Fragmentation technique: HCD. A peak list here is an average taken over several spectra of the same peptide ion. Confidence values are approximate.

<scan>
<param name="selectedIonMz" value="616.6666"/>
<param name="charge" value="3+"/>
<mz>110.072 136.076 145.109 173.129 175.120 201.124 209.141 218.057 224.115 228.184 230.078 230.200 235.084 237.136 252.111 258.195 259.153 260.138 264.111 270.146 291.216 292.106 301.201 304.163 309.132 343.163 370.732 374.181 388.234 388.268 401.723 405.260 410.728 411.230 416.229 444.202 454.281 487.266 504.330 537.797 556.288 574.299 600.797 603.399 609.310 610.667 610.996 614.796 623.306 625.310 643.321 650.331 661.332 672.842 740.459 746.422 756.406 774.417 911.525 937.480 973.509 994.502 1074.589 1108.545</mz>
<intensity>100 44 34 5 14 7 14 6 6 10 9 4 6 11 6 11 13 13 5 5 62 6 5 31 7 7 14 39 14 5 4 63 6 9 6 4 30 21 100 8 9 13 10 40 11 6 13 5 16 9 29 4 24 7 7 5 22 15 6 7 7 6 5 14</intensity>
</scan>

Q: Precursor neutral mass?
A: It is 1846.978 Da, since (m/z − 1.00728) × 3 gives that value.

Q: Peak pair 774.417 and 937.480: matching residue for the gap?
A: The spacing comes out at 163.063. That corresponds to tyrosine (Y), residue mass 163.063.

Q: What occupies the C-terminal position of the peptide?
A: K, that is, lysine.

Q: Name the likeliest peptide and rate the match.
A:
#1 [+144.1021]-NDLSSIYGNHVVNK[+144.1021] (99%)

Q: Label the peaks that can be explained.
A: immonium H (110.072); immonium Y (136.076); cleaved tag (145.109); LS-CO internal (173.129); LS internal (201.124); HV-CO internal (209.141); NH-CO internal (224.115); HV internal (237.136); NH internal (252.111); b1 (259.153); y1 (291.216); GNH internal (309.132); y5++ (370.732); b2 (374.181); y2-NH3 (388.234); y2 (405.260); b3 (487.266); y3 (504.330); y8++ (537.797); b4-H2O (556.288); b4 (574.299); y4 (603.399); prec-H2O+++ (610.667); prec-NH3+++ (610.996); b10-NH3++ (614.796); b10++ (623.306); b5-H2O (643.321); b5 (661.332); b11++ (672.842); y5 (740.459); a6 (746.422); b6-H2O (756.406); b6 (774.417); y7 (911.525); b7 (937.480); b8 (994.502); y8 (1074.589); b9 (1108.545)

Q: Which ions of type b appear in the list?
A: b1, b2, b3, b4, b5, b6, b7, b8, b9, b10 and b11.

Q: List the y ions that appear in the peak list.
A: y1, y2, y3, y4, y5, y7 and y8.

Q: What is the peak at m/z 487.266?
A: Assignment for m/z 487.266: b3, i.e. the first 3 residues (NDL), charge 1+.